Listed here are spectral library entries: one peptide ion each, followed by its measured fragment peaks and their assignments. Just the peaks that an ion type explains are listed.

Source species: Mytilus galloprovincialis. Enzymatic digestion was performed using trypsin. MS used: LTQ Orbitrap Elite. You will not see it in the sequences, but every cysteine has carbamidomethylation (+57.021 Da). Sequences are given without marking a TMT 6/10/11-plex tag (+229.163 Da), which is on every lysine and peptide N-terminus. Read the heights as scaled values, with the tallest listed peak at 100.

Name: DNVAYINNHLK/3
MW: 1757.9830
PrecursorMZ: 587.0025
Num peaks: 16
110.071 36 Imm-H
136.076 28 Imm-Y
230.170 100 intact tag
345.197 12 b1
376.276 88 y1
431.244 5 a2
459.240 32 b2
472.273 17 y10+++
489.359 28 y2
530.314 19 a3
558.308 26 b3
601.352 6 y8++
626.418 5 y3
629.345 50 b4
764.414 6 a5
792.409 25 b5
Chance of being right: 0.99

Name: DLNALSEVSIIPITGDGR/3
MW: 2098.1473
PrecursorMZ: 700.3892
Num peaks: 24
102.055 12 Imm-E
173.128 10 internal LS-CO
175.120 8 y1
183.149 31 internal IP-CO
201.123 6 internal LS
211.144 11 internal IP
217.082 7 internal SE
230.170 9 intact tag
232.140 35 y2
345.197 10 b1
458.279 13 b2
488.211 11 y5-NH3
505.237 14 y5
544.329 6 a3
572.325 60 b3
615.365 21 a4
643.361 100 b4
698.348 19 y7-NH3
715.374 83 y7
756.444 24 b5
825.462 16 b6-H2O
843.476 22 b6
972.520 26 b7
1071.587 11 b8
Chance of being right: 0.99

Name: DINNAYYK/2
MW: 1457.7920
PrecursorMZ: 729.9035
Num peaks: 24
136.076 16 Imm-Y
230.170 100 intact tag
300.130 8 internal NNA
345.197 93 b1
376.276 29 y1
413.214 3 internal INNA
430.287 22 a2
458.281 21 b2
539.339 29 y2
544.326 6 a3
572.324 33 b3
658.373 22 a4
669.337 3 b4-NH3
686.368 49 b4
702.403 20 y3
740.375 3 b5-NH3
757.405 35 b5
773.439 13 y4
887.481 6 y5
892.473 7 a6
920.467 11 b6
984.493 3 y6-NH3
1001.516 7 y6
1458.797 5 prec
Chance of being right: 0.99

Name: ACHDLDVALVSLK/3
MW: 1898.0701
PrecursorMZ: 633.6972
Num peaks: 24
110.071 10 Imm-H
185.129 1 internal AL
187.108 2 internal VS
201.123 3 internal SL
229.117 2 internal DL
230.170 24 intact tag
299.651 7 b3++
301.207 3 b1
376.275 28 y1
433.243 3 a2
461.237 11 b2
489.359 11 y2
570.301 21 a3
576.391 30 y3
598.297 4 b3
675.459 13 y4
713.323 58 b4
788.545 6 y5
826.405 5 b5
859.574 5 y6
941.433 100 b6
1012.502 5 a7
1040.503 5 b7
1111.533 8 b8
Chance of being right: 0.99

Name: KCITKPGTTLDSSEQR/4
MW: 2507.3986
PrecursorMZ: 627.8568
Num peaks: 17
158.092 8 y1-NH3
175.119 40 y1
230.170 93 intact tag
286.151 17 y2-NH3
303.177 48 y2
374.233 7 b2++
519.251 8 y4
587.426 7 b1
606.284 75 y5
721.311 39 y6
834.395 19 y7
860.542 6 b3
935.442 19 y8
1036.484 11 y9
1093.510 30 y10
1190.564 100 y11
1675.018 20 b9
Chance of being right: 0.99